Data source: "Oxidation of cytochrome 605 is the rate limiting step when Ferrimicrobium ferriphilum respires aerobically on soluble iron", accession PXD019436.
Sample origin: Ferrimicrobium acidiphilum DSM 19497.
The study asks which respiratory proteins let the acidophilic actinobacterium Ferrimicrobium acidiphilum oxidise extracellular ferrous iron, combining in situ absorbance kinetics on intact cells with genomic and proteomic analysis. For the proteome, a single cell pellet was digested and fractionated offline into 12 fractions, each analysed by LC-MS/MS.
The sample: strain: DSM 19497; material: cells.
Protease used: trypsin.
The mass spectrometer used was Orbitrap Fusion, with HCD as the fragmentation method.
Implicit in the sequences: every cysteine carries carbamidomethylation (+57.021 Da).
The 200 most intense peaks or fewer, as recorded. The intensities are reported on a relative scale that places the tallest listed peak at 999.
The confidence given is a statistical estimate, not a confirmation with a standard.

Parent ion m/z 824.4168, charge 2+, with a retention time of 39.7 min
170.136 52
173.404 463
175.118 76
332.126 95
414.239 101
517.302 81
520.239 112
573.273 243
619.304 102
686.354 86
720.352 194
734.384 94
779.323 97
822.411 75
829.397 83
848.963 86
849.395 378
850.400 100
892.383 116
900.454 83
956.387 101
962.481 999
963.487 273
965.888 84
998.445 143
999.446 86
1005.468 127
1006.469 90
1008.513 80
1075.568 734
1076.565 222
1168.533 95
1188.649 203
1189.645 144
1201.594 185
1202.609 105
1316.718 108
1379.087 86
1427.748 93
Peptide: AMEQLILQ[Deamidated]TVSEER - 0.99
PTMs: deamidation on Q8 | Backbone bonds with an ion: 9 of 13 | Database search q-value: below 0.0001 | Protein: Acetophenone carboxylase delta subunit (apc4, A0A0D8FXP2)
Peaks accounted for: y1 (175.118) | y4 (520.239) | y5 (619.304) | y6 (720.352) | y7 (849.395) | y8 (962.481) | y9 (1075.568) | y10 (1188.649) | y11 (1316.718) | b3 (332.126) | b5 (573.273) | b6 (686.354) | y12-H2O (1427.748) | y7 iso1 (850.400) | y8 iso1 (963.487) | y9 iso1 (1076.565) | y10 iso1 (1189.645)